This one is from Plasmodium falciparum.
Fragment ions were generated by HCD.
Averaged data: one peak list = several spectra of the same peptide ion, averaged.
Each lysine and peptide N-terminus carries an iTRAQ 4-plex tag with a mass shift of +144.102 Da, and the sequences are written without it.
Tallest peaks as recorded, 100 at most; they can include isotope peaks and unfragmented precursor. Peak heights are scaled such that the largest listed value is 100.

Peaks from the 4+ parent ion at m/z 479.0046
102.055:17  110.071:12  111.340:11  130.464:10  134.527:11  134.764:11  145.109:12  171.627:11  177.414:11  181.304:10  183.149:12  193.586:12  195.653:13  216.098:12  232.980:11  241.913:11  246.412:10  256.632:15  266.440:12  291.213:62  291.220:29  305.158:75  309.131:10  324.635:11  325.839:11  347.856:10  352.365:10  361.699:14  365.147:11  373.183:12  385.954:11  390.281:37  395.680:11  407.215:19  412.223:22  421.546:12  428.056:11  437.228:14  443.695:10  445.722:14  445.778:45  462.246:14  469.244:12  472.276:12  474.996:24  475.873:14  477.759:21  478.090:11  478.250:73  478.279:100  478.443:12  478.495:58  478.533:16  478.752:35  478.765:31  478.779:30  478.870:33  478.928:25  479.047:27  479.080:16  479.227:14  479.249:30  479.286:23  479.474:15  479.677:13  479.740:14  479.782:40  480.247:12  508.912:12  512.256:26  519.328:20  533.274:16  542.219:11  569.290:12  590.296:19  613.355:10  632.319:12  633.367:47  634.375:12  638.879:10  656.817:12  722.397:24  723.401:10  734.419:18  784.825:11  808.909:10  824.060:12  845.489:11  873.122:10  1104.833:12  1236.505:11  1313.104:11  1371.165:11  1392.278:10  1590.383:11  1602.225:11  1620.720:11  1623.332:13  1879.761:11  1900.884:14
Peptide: HTEPLTNQNTNEVK (0.99)
PTMs: only the fixed ones
Chemical formula: C75[13C]6H133N23[15N]2O28
Calculated mass: 1911.9894 Da
Cleavages seen: 11 of 13
Order not shown by the fragments: H1-E3
Peak labels: 102.055 imm. E | 110.071 imm. H | 145.109 intact tag | 256.632 b3++ | 291.213 y1 | 305.158 b4++ | 361.699 b5++ | 390.281 y2 | 412.223 b6++ | 469.244 b7++ | 512.256 b3 | 519.328 y3 | 533.274 b8++ | 590.296 b9++ | 633.367 y4 | 634.375 y4 13C | 722.397 b5 | 723.401 b5 13C | 734.419 y5